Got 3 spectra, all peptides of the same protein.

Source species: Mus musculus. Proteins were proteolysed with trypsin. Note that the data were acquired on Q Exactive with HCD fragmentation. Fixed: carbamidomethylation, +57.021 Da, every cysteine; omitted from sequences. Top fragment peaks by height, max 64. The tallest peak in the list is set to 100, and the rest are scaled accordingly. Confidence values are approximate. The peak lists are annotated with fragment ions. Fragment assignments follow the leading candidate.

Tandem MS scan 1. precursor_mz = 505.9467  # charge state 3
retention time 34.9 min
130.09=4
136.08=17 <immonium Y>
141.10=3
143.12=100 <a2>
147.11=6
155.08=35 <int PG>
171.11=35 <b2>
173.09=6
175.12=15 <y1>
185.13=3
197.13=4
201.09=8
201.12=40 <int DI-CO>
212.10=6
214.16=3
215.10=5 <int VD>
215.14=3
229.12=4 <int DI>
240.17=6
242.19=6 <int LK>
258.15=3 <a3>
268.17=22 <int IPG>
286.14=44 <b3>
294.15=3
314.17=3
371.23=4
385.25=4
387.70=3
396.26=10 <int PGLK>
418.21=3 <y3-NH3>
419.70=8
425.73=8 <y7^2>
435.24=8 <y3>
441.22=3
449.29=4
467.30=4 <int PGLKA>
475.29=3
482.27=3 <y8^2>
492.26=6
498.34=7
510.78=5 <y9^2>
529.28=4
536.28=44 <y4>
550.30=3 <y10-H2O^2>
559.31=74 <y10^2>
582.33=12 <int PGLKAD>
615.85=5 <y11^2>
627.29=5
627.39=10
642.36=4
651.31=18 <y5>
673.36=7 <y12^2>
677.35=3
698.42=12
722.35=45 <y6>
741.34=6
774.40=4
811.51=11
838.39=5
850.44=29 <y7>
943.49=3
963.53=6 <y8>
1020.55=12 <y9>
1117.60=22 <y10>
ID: AVDIPGLKADTPYR
Confidence: 0.99
Runners-up: none

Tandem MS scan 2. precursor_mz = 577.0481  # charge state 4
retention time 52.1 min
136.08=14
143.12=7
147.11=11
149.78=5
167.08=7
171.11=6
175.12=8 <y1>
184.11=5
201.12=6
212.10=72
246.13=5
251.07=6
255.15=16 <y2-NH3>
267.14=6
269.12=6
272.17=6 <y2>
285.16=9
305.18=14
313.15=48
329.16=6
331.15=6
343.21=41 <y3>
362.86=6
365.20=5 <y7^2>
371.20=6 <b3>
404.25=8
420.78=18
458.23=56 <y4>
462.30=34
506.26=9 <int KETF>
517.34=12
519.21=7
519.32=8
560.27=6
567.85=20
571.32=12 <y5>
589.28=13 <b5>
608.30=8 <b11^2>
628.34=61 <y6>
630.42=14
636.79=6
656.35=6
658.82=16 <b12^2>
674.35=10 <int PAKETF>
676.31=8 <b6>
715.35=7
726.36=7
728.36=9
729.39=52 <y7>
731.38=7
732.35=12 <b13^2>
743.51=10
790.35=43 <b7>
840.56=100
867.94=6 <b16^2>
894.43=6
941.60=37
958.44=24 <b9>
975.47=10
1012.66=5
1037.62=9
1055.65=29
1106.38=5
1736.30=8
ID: RVDM(ox)ASNPAKETFITGLDAPR
Confidence: 0.99
Runners-up: none

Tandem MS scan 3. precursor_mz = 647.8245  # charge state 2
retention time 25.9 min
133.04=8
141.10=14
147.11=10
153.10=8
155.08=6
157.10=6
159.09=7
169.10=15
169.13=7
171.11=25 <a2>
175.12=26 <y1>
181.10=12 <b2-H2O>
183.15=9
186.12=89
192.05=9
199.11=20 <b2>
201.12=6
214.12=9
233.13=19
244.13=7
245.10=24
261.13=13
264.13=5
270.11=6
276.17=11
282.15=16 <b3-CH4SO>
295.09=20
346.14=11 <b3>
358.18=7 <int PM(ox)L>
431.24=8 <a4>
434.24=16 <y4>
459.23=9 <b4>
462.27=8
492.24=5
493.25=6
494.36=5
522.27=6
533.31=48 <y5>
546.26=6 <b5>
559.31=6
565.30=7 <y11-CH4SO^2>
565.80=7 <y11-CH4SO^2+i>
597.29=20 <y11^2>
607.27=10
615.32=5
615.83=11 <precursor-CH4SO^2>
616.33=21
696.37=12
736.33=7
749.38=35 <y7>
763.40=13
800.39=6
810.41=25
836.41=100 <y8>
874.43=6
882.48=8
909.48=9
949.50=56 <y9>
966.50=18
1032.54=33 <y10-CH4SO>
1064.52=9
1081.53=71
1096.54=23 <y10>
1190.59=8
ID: TPM(ox)LSTDVSTAR
Confidence: 0.99
Runners-up: none

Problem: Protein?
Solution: Tenascin (Tnc, Q80YX1).